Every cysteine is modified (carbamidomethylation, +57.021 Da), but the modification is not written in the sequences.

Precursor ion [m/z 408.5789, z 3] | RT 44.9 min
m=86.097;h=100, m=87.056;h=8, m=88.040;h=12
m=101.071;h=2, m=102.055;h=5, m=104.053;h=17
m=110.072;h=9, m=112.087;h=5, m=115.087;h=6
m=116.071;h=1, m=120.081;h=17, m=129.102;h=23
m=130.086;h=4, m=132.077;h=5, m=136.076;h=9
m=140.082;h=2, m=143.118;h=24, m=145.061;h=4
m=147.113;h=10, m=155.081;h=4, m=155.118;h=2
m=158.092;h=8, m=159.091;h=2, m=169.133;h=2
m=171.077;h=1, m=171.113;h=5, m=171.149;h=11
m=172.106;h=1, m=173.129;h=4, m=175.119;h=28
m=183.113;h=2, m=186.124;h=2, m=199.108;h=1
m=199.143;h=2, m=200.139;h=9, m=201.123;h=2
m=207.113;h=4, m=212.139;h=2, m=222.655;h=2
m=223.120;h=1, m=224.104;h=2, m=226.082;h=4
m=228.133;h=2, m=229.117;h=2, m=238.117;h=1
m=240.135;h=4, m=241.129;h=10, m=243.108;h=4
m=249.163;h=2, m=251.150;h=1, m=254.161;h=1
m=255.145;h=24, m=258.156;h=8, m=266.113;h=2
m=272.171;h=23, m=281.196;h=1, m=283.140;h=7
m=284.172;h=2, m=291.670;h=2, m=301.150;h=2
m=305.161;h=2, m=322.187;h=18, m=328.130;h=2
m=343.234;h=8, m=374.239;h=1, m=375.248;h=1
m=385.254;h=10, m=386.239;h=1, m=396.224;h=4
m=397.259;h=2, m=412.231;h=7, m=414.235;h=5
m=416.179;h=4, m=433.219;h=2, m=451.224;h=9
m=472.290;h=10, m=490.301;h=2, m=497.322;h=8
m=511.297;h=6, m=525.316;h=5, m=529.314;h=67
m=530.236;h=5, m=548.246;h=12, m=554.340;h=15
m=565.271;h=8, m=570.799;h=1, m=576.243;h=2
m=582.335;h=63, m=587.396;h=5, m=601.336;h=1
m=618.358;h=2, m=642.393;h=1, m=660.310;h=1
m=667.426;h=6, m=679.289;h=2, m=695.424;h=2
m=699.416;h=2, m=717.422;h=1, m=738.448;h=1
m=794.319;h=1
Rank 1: TRPGLGIGSLPR
Estimated confidence: 99%
Monoisotopic mass: 1222.7146 Da | Backbone bonds with an ion: 9 of 11
Fragment annotation:
y1+ 175.119
y2+ 272.171
y3+ 385.254
y4+ 472.290
y5+ 529.314
y6+ 642.393
y7+ 699.416
b2+ 258.156
b4+ 412.231
b5+ 525.316
b6+ 582.335
b6++ 291.670
b7+ 695.424
y1-NH3+ 158.092
y2-H2O+ 254.161
y2-NH3+ 255.145
y4-NH3++ 228.133
y5-H2O+ 511.297
b2-NH3+ 241.129
a5+ 497.322
a6+ 554.340
a7+ 667.426
internal GL-CO 143.118
internal GS 145.061
internal PG 155.081
internal GL 171.113
internal SL-CO 173.129
internal SL-H2O 183.113
internal SL 201.123
imm(L/I) 86.097
imm(R-NH3) 112.087

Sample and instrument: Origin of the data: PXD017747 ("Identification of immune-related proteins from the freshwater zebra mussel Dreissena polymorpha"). The sample comes from Dreissena polymorpha. Digestion protease: trypsin. Tandem mass spectra were obtained on Q Exactive HF.